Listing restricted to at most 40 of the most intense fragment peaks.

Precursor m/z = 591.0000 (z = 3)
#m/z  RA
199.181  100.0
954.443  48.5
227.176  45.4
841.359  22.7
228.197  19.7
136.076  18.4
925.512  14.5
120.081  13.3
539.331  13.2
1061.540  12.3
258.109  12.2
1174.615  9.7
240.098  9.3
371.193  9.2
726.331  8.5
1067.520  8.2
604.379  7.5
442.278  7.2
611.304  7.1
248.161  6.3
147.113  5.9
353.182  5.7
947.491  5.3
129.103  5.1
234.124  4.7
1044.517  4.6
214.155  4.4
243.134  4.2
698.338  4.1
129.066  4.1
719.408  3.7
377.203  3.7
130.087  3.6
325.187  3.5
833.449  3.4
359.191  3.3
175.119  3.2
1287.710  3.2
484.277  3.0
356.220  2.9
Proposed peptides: {"LLEQILNNNDSLTRK": 0.90}
Modifications: none
Formula: C75H131N23O26
Monoisotopic mass: 1769.9636 Da
Precursor mass error: +8.2 ppm
Share of listed intensity explained: 54%
Protein: Protein TALPID3 (KIAA0586, Q9BVV6)
Residues: 366-380
Organism: Homo sapiens
Order not fixed by the main ion series: S11-R14
Fragment matches:
y1 147.113
y5 604.379
y6 719.408
y7 833.449
y8 947.491
y9 1061.540
y10 1174.615
y11 1287.710
b2 227.176
b3 356.220
b4 484.277
y1-H2O 129.103
y1-NH3 130.087
y9-NH3 1044.517
a2 199.181
EQ-H2O internal 240.098
LE internal 243.134
EQ internal 258.109
LEQ-H2O internal 353.182
LEQ internal 371.193

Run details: The material is from Homo sapiens. The sample: strain: HEK293T; material: cells; method: Q Exactive, data-dependent MS/MS. Cleavage enzyme: trypsin. Which fragmentation method? HCD.